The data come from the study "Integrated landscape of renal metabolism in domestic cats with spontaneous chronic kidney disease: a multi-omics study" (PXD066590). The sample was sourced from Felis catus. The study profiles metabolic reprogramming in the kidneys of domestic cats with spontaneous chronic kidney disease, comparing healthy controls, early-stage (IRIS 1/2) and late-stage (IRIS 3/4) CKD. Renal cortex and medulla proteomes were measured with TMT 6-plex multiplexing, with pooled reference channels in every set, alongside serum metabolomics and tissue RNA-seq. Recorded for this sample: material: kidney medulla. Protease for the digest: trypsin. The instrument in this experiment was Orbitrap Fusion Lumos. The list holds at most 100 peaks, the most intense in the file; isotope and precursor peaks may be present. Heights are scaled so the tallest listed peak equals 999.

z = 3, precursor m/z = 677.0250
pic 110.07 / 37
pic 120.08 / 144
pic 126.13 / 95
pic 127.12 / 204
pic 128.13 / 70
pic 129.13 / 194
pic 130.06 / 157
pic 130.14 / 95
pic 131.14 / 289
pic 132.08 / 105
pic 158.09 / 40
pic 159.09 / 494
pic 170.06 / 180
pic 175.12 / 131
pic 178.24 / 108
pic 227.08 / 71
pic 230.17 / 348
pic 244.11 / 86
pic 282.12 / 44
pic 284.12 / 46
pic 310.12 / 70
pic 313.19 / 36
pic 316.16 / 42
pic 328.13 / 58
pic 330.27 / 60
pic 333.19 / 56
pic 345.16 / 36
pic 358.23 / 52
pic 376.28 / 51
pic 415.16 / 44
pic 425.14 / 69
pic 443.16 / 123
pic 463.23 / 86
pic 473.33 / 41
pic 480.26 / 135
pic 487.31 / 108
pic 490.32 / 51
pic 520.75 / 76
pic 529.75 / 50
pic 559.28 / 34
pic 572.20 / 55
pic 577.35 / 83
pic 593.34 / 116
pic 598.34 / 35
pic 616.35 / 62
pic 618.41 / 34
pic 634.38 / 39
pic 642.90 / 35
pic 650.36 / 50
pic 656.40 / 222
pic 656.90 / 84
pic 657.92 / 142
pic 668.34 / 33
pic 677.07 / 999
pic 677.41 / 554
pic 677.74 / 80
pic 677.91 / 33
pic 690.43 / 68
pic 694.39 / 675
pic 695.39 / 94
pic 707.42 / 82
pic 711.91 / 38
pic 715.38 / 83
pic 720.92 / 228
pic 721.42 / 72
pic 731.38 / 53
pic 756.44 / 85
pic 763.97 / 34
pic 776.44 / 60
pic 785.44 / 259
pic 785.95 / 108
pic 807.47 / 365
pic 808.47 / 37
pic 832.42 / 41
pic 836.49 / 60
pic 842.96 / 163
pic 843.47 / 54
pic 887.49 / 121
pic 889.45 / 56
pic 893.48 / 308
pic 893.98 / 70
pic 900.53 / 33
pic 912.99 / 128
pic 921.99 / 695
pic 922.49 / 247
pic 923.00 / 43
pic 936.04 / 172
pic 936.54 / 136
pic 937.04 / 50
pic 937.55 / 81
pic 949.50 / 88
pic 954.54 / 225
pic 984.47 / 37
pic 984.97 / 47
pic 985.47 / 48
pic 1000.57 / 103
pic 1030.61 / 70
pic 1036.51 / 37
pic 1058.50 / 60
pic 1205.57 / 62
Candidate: WGTDEEK(+229.16)FITIFGTR
Probability correct: 99%
Also possible: -
Elemental formula: C91[13C]4H142N21[15N]O27; Theoretical neutral mass: 2028.0519 Da; Error: +0.6 ppm; Bond coverage: 13 of 14; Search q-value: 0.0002; Organism: Felis catus; Precursor neutral mass: 2028.053 Da
Explained peaks: 921.99 [y14++]; 694.39 [y6]; 159.09 [imm W]; 807.47 [y7]; 230.17 [tag ion]; 893.48 [y13++]; 131.14 [reporter ion]; 785.44 [y11++]; 922.49 [y14++ iso1]; 720.92 [y10++]; 954.54 [y8]; 656.40 [y9++]; 127.12 [reporter ion]; 129.13 [reporter ion]; 842.96 [y12++]; 120.08 [imm F]; 480.26 [y4]; 175.12 [y1]; 912.99 [y14-H2O++]; 593.34 [y5]; 785.95 [y11++ iso1]; 487.31 [EK(+229.16) internal]; 130.14 [reporter ion]; 126.13 [reporter ion]; 695.39 [y6 iso1]; 463.23 [y4-NH3]; 244.11 [b2]; 656.90 [y9++ iso1]; 721.42 [y10++ iso1]; 893.98 [y13++ iso1]; 128.13 [reporter ion]; 1205.57 [b8-NH3]; 616.35 [EEK(+229.16) internal]; 1058.50 [b7-NH3]; 776.44 [y11-H2O++]; 333.19 [y3]; 843.47 [y12++ iso1]; 731.38 [DEEK(+229.16) internal]; 529.75 [b7-NH3++]; 923.00 [y14++ iso2]; 316.16 [y3-NH3]; 158.09 [y1-NH3]; 711.91 [y10-H2O++]; 808.47 [y7 iso1]; 345.16 [b3]; 598.34 [EEK(+229.16)-H2O internal]; 618.41 [K(+229.16)FI internal]; 668.34 [b9++]